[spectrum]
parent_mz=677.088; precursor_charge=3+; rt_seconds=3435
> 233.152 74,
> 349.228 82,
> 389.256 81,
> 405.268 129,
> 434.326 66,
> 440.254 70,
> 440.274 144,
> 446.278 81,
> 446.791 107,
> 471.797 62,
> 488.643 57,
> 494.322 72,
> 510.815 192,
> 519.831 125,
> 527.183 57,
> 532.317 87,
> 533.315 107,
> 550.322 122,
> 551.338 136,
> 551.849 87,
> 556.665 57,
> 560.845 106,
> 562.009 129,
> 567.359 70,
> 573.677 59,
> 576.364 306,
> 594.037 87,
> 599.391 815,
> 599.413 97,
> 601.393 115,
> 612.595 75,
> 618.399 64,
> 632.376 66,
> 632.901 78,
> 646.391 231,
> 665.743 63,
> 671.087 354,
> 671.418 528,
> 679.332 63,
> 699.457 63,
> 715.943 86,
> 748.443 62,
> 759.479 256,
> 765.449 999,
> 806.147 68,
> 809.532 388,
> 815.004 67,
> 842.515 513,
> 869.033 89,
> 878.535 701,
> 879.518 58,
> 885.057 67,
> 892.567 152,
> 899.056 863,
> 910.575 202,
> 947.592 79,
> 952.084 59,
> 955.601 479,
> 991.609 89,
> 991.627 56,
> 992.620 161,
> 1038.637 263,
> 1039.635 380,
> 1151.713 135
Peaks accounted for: y2 233.152; y5 550.322; y7 765.449; y8 878.535; y9 991.627; y13++ 715.943; b3 389.256; b5 599.391; b7 809.532; b7++ 405.268; b8 910.575; b9 1038.637; b10 1151.713; b10++ 576.364; b11++ 632.901; b15++ 842.515; b16++ 899.056; b17++ 955.601; y5-H2O 532.317; y10-H2O++ 551.338; y16-NH3++ 869.033; b8-H2O 892.567; b8-H2O++ 446.791; b9-H2O++ 510.815; b10-H2O++ 567.359; p-H2O+++ 671.087; p-NH3+++ 671.418; PLTQ internal 440.254; KFGL internal 446.278
Top hit: KFLPLPLTQLLSKFGLLT (99%)
Modified residues: none
Theoretical neutral mass: 2028.2387 Da
Matched intensity: 70%
Cleavages seen: 11 of 17
Source protein: All-trans-retinol 13,14-reductase (Retsat, Q64FW2)
Species: Mus musculus
Residues the ladder does not order: K1-L3, P4-L5, P6-L7, S12-K13, F14-G15

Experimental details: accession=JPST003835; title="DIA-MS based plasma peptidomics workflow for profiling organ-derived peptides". The sample was prepared from Mus musculus. The study builds a DIA-MS peptidomics workflow for mouse plasma, using organ-derived peptides to make empirical spectral libraries. Peptide extracts from plasma and eleven organs were acquired by DDA and DIA, used to build libraries, and then applied to plasma DIA data. The sample: material: liver; extract: endogenous peptide extract. Peptides analyzed as is, no protease digest. Which instrument? timsTOF HT.